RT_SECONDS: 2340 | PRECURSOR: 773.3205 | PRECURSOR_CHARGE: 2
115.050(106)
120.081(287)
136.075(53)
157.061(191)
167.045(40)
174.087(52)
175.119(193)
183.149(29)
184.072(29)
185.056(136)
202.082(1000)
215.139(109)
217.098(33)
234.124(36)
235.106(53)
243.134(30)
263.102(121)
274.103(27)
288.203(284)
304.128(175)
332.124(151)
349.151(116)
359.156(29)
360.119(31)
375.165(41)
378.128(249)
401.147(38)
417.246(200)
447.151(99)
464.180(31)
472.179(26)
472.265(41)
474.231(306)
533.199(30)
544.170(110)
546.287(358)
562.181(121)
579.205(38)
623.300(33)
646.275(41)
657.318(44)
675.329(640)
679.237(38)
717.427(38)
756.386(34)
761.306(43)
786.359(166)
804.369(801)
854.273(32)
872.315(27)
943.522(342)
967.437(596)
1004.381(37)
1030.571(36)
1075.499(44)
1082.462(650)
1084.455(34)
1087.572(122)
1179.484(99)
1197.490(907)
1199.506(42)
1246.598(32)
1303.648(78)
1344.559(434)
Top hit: SNFDDYEEEELR (about even, 50%); or SNFDDYEEEEIR (about even, 50%)
Marked peaks, taking the likeliest candidate: 120.081 is Imm-F, 136.075 is Imm-Y, 174.087 is a2, 175.119 is y1, 184.072 is b2-H2O, 185.056 is b2-NH3, 202.082 is b2, 215.139 is int. EL-CO, 235.106 is int. FD-CO, 243.134 is int. EL, 263.102 is int. FD, 288.203 is y2, 332.124 is b3-NH3, 349.151 is b3, 378.128 is int. FDD, 417.246 is y3, 447.151 is b4-NH3, 464.180 is b4, 546.287 is y4, 562.181 is b5-NH3, 579.205 is b5, 657.318 is y5-H2O, 675.329 is y5, 786.359 is y6-H2O, 804.369 is y6, 967.437 is y7, 1082.462 is y8, 1179.484 is y9-H2O, 1197.490 is y9, 1344.559 is y10

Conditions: The sample derives from Homo sapiens. MS/MS fragmentation: HCD.